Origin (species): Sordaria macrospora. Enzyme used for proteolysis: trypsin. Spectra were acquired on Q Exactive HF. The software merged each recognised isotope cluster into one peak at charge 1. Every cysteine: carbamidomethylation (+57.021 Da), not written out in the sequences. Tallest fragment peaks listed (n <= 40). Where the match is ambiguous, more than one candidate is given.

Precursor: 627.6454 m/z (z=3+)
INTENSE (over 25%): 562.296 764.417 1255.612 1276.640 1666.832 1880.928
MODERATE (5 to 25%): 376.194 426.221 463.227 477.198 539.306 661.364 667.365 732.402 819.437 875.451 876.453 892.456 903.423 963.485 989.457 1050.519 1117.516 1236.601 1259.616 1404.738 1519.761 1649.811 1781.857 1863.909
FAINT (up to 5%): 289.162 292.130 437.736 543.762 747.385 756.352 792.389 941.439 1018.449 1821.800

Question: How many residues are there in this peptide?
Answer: It contains 16 residues.

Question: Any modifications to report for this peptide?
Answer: Nope.

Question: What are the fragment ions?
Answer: y2 +NR = 289.162 | y3 +H = 426.221 | y4 +L = 539.306 | y5 +Q = 667.365 | y6 +P = 764.417 | y11 = 1276.640 | y12 +K = 1404.738 | y13 +D = 1519.761 | y14 +F = 1666.832 | y15 +D = 1781.857 | b4 = 477.198 | b9 = 989.457 | b10 +Q = 1117.516 | y6-NH3 = 747.385 | y7-NH3 = 875.451 | y11-NH3 = 1259.616 | y14-NH3 = 1649.811 | b7-NH3 = 756.352 | prec = 1880.928

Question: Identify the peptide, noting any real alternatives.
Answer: VDFDKPASEQPQLHNR
Estimated confidence: 0.99

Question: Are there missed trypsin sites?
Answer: Missed sites: 0.

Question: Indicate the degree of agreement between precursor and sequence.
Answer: The m/z calculates to 627.6465, so the error is -1.8 ppm.

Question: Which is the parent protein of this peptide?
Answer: Formamidase (SMACR_03522, A0A8S9A2L7), residues 12 to 27.

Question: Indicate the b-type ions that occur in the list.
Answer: b4, b9 and b10.